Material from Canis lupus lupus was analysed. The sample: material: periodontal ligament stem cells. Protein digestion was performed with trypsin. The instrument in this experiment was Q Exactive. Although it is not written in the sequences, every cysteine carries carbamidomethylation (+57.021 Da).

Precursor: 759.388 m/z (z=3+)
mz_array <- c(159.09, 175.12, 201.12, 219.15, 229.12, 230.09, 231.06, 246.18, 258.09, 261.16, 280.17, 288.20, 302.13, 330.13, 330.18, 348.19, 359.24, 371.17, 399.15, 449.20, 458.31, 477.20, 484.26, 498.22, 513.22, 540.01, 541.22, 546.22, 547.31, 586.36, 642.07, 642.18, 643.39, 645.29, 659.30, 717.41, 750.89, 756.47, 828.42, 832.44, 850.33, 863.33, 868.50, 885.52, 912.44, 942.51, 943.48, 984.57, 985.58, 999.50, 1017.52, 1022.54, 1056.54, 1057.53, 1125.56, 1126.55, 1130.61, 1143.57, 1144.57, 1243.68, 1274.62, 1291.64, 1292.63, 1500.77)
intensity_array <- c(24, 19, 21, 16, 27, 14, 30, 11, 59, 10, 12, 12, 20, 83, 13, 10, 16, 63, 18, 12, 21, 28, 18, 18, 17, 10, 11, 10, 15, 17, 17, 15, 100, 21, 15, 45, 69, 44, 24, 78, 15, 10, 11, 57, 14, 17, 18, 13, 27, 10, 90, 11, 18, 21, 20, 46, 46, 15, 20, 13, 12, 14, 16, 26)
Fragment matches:
* 246.18 = y2 +VK
* 547.31 = y5 +SDV
* 717.41 = y7 +GI
* 832.44 = y8 +N(deam)
* 1017.52 = y10 +GQ
* 1130.61 = y11 +L
* 1243.68 = y12 +I
* 1500.77 = y14 +PC
* 750.89 = y14++
* 231.06 = b2 +DD
* 330.13 = b3 +V
* 477.20 = b4 +F
* 943.48 = y9-NH3
* 999.50 = y10-H2O
* 659.30 = b6-H2O
* 302.13 = a3
* 449.20 = a4
* 330.18 = int FLS-H2O
* 348.19 = int FLS
* 371.17 = int PCI
* 484.26 = int PCIL
Best candidate: DDVFLSVPCILGQN(deam)GISDVVK
ID confidence: 99%
Elemental formula: C100H162N24O34S
Theoretical neutral mass: 2275.1406 Da
Intensity explained: 43%
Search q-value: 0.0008
Neutral mass: 2275.142 Da
Residues the ladder does not order: L5-V7, P8-C9, G12-Q13, G15-I16, S17-V19, V20-K21